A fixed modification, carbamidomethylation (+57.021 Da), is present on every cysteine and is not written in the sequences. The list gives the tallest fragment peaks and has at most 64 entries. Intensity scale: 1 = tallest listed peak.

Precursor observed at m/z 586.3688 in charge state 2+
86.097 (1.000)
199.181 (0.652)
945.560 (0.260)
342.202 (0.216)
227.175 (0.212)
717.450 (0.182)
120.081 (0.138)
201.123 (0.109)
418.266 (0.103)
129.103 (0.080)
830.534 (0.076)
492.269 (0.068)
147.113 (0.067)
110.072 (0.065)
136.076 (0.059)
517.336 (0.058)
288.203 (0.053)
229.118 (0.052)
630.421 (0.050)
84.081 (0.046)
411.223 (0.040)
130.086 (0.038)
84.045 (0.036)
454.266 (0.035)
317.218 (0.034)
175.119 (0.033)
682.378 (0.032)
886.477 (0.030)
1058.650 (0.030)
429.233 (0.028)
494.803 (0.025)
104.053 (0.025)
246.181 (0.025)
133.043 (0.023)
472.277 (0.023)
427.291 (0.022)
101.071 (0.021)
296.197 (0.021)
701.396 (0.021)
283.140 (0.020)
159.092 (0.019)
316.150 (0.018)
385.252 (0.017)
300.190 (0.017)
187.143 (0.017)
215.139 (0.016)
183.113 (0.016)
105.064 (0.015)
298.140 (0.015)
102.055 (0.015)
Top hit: LLDISLVTAVK
Assignment confidence: almost certain
Elemental formula: C54H98N12O16; Error: +0.6 ppm; Intensity explained: 79%; Bond coverage: 10 of 10; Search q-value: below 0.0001; Species: Nematostella vectensis; Neutral mass: 1170.723 Da; Order not fixed by the main ion series: none
Identified fragments:
86.097,imm(L/I)
199.181,a2
945.560,y9
342.202,b3
227.175,b2
717.450,y7
201.123,int(IS)
418.266,y4
129.103,y1-H2O
830.534,y8
147.113,y1
517.336,y5
229.118,int(LD)
630.421,y6
84.081,imm(K-NH3)
130.086,y1-NH3
317.218,y3
1058.650,y10
429.233,int(LDIS)
246.181,y2
316.150,int(DIS)
300.190,y3-NH3
183.113,int(IS-H2O)
298.140,int(DIS-H2O)

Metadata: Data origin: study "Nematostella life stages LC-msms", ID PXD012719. The sample derives from Nematostella vectensis. The sample was digested using trypsin. Instrument: Q Exactive, HCD.